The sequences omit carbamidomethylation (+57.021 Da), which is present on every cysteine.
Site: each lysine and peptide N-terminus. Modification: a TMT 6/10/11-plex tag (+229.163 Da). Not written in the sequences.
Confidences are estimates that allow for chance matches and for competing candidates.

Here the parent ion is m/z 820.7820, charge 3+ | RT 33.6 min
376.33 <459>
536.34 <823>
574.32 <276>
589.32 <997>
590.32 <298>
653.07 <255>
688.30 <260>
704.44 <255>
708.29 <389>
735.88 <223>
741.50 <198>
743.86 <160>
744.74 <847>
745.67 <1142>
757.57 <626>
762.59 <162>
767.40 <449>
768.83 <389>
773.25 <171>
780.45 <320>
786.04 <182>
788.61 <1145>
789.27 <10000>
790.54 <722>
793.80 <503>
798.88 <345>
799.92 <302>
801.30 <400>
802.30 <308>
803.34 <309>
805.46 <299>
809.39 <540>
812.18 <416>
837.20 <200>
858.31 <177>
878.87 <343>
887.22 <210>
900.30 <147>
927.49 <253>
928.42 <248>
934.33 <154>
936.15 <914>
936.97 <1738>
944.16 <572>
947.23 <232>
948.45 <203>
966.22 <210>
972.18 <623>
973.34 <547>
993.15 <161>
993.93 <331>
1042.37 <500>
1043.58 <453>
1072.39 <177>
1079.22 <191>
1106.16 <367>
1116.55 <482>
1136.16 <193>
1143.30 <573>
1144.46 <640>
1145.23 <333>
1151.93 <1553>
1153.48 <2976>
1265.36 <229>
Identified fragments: 376.33 -> y1 +K, 589.32 -> y3 +NV, 704.44 -> y4 +D, 744.74 -> y9^2, 887.22 -> y12^2 +LGN, 944.16 -> y13^2 +N, 574.32 -> b3 +SQE, 688.30 -> b4 +N, 801.30 -> b5 +L, 757.57 -> b10^2, 936.97 -> b13^2 +NED, 590.32 -> y3+i
Candidates, best first:
1. SQENLGNPSKNEDNVK | 99%
Elemental formula: C95[13C]12H177N26[15N]3O36; Monoisotopic mass: 2459.3225 Da; Observed mass: 2459.324 Da; Order taken from the database: S1-E3, G6-N7, P8-K10, N11-E12, N14-V15

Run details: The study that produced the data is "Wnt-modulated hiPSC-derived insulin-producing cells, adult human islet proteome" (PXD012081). Sampled organism(s): Homo sapiens. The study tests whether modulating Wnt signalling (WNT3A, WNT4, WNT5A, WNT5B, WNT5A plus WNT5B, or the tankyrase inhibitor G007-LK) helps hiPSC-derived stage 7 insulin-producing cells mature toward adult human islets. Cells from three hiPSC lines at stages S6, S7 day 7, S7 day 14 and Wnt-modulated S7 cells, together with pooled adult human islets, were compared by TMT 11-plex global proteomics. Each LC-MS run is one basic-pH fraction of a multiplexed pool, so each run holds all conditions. Conditions of this sample: run type: fraction series; material: hiPSC-derived pancreatic endocrine cells and adult pancreatic islets (mixed in TMT pool); extract: basic pH reversed-phase peptide fraction. Peptides were generated by digestion with trypsin. Tandem mass spectra were obtained on Orbitrap Fusion by means of CID fragmentation. Fragment tolerance: 0.5 m/z.